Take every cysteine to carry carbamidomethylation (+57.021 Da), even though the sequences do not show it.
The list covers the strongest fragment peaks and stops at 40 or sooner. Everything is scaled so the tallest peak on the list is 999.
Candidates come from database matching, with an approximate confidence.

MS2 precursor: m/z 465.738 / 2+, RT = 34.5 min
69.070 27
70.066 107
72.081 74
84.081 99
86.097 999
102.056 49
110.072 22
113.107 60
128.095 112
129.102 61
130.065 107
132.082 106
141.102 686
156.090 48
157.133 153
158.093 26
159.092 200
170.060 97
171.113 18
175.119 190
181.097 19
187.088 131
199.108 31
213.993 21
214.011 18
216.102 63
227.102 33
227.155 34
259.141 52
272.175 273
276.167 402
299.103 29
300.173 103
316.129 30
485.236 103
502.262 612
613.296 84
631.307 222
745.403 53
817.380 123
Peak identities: {"y(1)": 175.119, "y(2)": 276.167, "y(4)": 502.262, "y(5)": 631.307, "y(6)": 817.380, "b(2)": 300.173, "y(1)-NH3": 158.093, "y(2)-NH3": 259.141, "y(4)-NH3": 485.236, "y(5)-H2O": 613.296, "a(2)": 272.175, "internal EP-CO": 199.108, "internal EP": 227.102, "internal WE": 316.129, "Imm-P": 70.066, "Imm-L/I": 86.097, "Imm-E": 102.056, "Imm-W": 159.092}
ID: IWEPETR
Posterior probability: 0.98
Modifications: none
Chemical formula: C42H63N11O13
Monoisotopic mass: 929.4607 Da
Intensity explained: 64%
Bonds covered: 5 of 6
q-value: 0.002
Measured neutral mass: 929.461 Da
Residues whose order the peaks leave open: P4-E5

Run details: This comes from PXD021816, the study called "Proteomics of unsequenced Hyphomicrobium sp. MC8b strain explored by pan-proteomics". The origin of the sample is Hyphomicrobium sp. MC8b. Recorded for this sample: strain: MC8b; material: cells; medium: mineral minimal medium; time: exponential phase; genome: PRJEB40967. Digestion of the proteins employed trypsin. Instrument = Q Exactive HF.